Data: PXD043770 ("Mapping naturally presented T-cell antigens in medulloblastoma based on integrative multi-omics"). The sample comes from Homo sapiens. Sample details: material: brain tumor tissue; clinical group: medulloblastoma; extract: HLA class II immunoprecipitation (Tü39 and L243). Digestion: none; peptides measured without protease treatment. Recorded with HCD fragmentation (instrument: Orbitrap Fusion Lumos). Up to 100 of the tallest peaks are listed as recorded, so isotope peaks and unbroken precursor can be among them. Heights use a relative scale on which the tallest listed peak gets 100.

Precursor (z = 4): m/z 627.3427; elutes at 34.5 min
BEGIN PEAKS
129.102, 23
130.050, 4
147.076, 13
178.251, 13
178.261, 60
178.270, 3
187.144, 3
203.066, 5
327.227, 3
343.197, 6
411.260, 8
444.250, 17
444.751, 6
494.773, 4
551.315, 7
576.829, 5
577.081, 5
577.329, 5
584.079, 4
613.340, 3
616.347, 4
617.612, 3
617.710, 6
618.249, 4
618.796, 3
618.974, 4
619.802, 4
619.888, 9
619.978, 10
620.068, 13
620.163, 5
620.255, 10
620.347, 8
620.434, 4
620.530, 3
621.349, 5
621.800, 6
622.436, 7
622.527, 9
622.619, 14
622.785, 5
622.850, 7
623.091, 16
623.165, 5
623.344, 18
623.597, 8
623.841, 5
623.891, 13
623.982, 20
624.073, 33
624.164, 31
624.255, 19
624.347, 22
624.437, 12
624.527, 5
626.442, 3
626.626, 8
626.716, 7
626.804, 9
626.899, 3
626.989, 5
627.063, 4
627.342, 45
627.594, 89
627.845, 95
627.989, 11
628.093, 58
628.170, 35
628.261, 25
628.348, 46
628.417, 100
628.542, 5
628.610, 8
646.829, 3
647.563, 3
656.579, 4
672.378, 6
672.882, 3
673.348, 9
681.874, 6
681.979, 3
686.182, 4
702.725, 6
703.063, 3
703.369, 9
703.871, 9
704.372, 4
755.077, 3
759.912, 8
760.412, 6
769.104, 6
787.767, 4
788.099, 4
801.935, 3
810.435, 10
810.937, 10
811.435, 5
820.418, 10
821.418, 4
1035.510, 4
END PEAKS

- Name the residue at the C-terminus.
  The residue is glutamine (Q).

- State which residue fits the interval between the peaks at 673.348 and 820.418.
  The step is 147.070; phenylalanine (F) has residue mass 147.068 and matches it.

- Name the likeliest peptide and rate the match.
  SDAKKAASKTLLEKSQFSDKPVQ, 99%

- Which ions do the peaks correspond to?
  147.08,y1
343.20,y3
673.35,y6
820.42,y7
1035.51,y9
646.83,y11^2
703.37,y12^2
759.91,y13^2
810.44,y14^2
576.83,y21^4
203.07,b2
444.25,b9^2
494.77,b10^2
551.32,b11^2
130.05,y1-NH3
623.09,prec-NH3^4
627.34,prec^4
444.75,b9^2 isotope
577.08,y21^4 isotope
577.33,y21^4 2nd isotope
623.34,prec-NH3^4 isotope
623.60,prec-NH3^4 2nd isotope
627.59,prec^4 isotope
627.85,prec^4 2nd isotope
628.09,prec^4 3rd isotope
703.87,y12^2 isotope
704.37,y12^2 2nd isotope
760.41,y13^2 isotope
810.94,y14^2 isotope
811.44,y14^2 2nd isotope
821.42,y7 isotope